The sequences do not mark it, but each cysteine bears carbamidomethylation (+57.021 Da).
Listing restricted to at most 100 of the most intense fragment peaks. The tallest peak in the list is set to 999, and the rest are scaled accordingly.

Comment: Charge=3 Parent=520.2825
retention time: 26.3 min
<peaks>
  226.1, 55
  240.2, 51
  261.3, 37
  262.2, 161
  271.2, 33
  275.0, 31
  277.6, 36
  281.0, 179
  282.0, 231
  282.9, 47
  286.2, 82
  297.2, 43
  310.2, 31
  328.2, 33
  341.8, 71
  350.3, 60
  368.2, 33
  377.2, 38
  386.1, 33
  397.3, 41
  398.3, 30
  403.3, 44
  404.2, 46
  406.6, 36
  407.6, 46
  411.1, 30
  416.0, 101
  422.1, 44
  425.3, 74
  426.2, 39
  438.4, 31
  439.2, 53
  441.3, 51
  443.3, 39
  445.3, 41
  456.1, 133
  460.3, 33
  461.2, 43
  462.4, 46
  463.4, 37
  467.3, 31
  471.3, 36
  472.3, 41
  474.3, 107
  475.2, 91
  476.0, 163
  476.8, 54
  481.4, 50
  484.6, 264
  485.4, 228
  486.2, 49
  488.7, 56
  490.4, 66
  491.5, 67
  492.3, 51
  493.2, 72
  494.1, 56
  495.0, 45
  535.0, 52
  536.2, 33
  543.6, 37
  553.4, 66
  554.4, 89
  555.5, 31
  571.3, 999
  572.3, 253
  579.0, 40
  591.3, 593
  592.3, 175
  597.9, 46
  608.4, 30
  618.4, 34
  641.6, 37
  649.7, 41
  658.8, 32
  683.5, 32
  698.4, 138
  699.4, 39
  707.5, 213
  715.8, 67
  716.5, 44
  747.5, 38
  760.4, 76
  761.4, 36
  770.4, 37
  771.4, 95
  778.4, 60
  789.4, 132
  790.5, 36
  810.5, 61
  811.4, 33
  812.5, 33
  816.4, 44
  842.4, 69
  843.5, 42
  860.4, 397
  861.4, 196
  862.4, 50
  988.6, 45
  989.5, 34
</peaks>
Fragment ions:
m/z 403.3: y4
m/z 474.3: y5
m/z 571.3: y6
m/z 286.2: y6²⁺
m/z 770.4: y8
m/z 484.6: y10²⁺
m/z 591.3: b5
m/z 789.4: b7
m/z 860.4: b8
m/z 988.6: b9
m/z 554.4: y6-NH3
m/z 771.4: b7-H2O
m/z 555.5: y6-NH3 isotope
m/z 572.3: y6 isotope
m/z 592.3: b5 isotope
m/z 790.5: b7 isotope
m/z 861.4: b8 isotope
m/z 989.5: b9 isotope
Best match: [-17.0265]-QPRPEPTAKPAAANK, 99%
Modifications: cyclisation to pyroglutamate on the N-terminus
Elemental formula: C68H111N21O21
Calculated mass: 1557.8263 Da
Error: -0.4 ppm
Intensity explained: 43%
Backbone bonds with an ion: 6 of 14
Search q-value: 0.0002
From protein: Cytoskeleton-associated protein CAP5.5 (TCDM_05540, V5DES7)
Location: 10-24
Protein's organism: Trypanosoma cruzi
Order taken from the database: Q1-E5, P6-T7, A12-K15

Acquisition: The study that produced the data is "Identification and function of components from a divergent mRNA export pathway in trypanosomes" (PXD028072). The analysed material came from Trypanosoma cruzi Dm28c. Sample details: strain: Dm28c; genotype: wild type. The sample was digested using trypsin. Instrument | LTQ Orbitrap XL ETD. The fragment scans are low resolution (about ±0.5 m/z).